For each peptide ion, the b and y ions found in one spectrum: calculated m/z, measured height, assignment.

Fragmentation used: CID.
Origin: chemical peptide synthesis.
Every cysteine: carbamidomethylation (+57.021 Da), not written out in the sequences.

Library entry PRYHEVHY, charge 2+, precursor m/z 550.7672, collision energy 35
460.230 : 100 [b7++]
782.394 : 65 [b6+]
683.326 : 33 [b5+]
319.140 : 20 [y2+]
418.208 : 12 [y3+]
684.310 : 12 [y5+]
391.701 : 5 [b6++]
554.283 : 4 [b4+]
847.373 : 4 [y6+]
254.161 : 3 [b2+]
502.241 : 3 [y7++]
342.167 : 2 [b5++]
417.224 : 2 [b3+]
919.453 : 2 [b7+]

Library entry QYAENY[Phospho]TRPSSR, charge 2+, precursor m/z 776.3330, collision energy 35
446.236 : 100 [y4+]
630.772 : 100 [y10++]
712.304 : 87 [y11++]
530.732 : 77 [y8++]
703.385 : 71 [y6+]
1060.457 : 49 [y8+]
602.337 : 37 [y5+]
946.414 : 25 [y7+]
689.277 : 21 [b11++]
473.711 : 19 [y7++]
595.253 : 19 [y9++]
645.761 : 17 [b10++]
1260.537 : 15 [y10+]
262.151 : 14 [y2+]
849.281 : 13 [b6+]
1189.500 : 13 [y9+]
492.209 : 12 [b4+]
1377.547 : 12 [b11+]
606.252 : 10 [b5+]
352.196 : 8 [y6++]
950.329 : 7 [b7+]
1106.430 : 7 [b8+]
1290.515 : 5 [b10+]
363.166 : 4 [b3+]
553.719 : 2 [b8++]
1423.600 : 1 [y11+]

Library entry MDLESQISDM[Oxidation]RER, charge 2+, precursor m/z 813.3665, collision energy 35
690.333 : 100 [y11++]
607.298 : 26 [y4+]
569.269 : 14 [y9++]
1019.435 : 11 [b9+]
704.292 : 6 [b6+]
1451.614 : 6 [b12+]
747.846 : 3 [y12++]

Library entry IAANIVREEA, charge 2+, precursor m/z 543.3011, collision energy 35
603.310 : 100 [y5+]
504.241 : 58 [y4+]
483.293 : 38 [b5+]
370.208 : 29 [b4+]
185.128 : 24 [b2+]
901.474 : 21 [y8+]
582.361 : 16 [b6+]
716.394 : 15 [y6+]
738.462 : 14 [b7+]
830.437 : 13 [y7+]
256.166 : 11 [b3+]
415.722 : 9 [y7++]
867.505 : 8 [b8+]
348.140 : 7 [y3+]
451.241 : 6 [y8++]
434.256 : 5 [b8++]
369.735 : 4 [b7++]
219.098 : 3 [y2+]
358.701 : 3 [y6++]
972.511 : 2 [y9+]

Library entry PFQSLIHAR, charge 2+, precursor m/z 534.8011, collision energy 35
824.474 : 100 [y7+]
696.415 : 75 [y6+]
496.299 : 63 [y4+]
486.275 : 50 [y8++]
373.187 : 46 [b3+]
383.215 : 46 [y3+]
245.128 : 28 [b2+]
609.383 : 24 [y5+]
573.303 : 20 [b5+]
686.387 : 20 [b6+]
246.156 : 18 [y2+]
823.446 : 17 [b7+]
412.741 : 14 [y7++]
460.219 : 13 [b4+]
971.542 : 10 [y8+]
894.483 : 9 [b8+]
175.119 : 8 [y1+]
248.653 : 2 [y4++]
305.195 : 2 [y5++]
447.745 : 1 [b8++]

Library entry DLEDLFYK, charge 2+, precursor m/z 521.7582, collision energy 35
814.398 : 100 [y6+]
685.356 : 32 [y5+]
229.118 : 27 [b2+]
310.176 : 11 [y2+]
457.245 : 11 [y3+]
358.161 : 7 [b3+]
733.340 : 7 [b6+]
586.272 : 6 [b5+]
896.404 : 6 [b7+]
570.329 : 5 [y4+]
473.188 : 4 [b4+]
464.245 : 3 [y7++]

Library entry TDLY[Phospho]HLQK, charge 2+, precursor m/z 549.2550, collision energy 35
441.218 : 100 [y6++]
768.344 : 35 [y5+]
951.397 : 30 [b7+]
881.428 : 26 [y6+]
498.731 : 21 [y7++]
525.314 : 15 [y4+]
823.339 : 14 [b6+]
217.082 : 8 [b2+]
573.196 : 7 [b4+]
275.171 : 6 [y2+]
388.255 : 6 [y3+]
710.255 : 5 [b5+]
330.166 : 4 [b3+]
384.676 : 2 [y5++]
476.202 : 2 [b7++]
263.161 : 1 [y4++]
996.455 : 1 [y7+]

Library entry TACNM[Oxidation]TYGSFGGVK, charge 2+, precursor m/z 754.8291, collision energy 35
668.787 : 100 [y12++]
651.346 : 46 [y7+]
915.333 : 25 [b8+]
1176.535 : 20 [y11+]
814.409 : 19 [y8+]
594.325 : 14 [y6+]
1062.492 : 10 [y10+]
507.293 : 8 [y5+]
360.224 : 7 [y4+]
704.305 : 6 [y13++]
858.312 : 6 [b7+]
1362.545 : 5 [b13+]
1336.566 : 4 [y12+]
588.771 : 3 [y11++]
695.249 : 3 [b6+]
303.203 : 2 [y3+]
333.123 : 2 [b3+]
447.166 : 2 [b4+]
1149.434 : 2 [b10+]
1002.366 : 1 [b9+]

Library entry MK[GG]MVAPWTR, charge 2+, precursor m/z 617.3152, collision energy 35
860.445 : 100 [y7+]
559.299 : 74 [y4+]
630.336 : 60 [y5+]
729.404 : 52 [y6+]
675.332 : 40 [b5+]
604.295 : 32 [b4+]
374.186 : 30 [b2+]
505.226 : 29 [b3+]
551.795 : 20 [y8++]
1059.511 : 4 [b8+]
386.696 : 3 [b6++]
530.259 : 3 [b8++]
276.167 : 2 [y2+]
338.169 : 2 [b5++]
462.246 : 2 [y3+]
772.384 : 2 [b6+]
958.464 : 2 [b7+]
1102.583 : 2 [y8+]
175.119 : 1 [y1+]
302.651 : 1 [b4++]
315.672 : 1 [y5++]

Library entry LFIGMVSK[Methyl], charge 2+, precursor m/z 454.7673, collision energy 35
648.375 : 100 [y6+]
261.160 : 49 [b2+]
535.291 : 34 [y5+]
374.244 : 11 [b3+]
795.443 : 4 [y7+]
324.691 : 3 [y6++]
347.229 : 3 [y3+]
478.269 : 3 [y4+]
248.160 : 2 [y2+]
398.225 : 2 [y7++]
431.265 : 2 [b4+]
562.306 : 2 [b5+]
661.374 : 1 [b6+]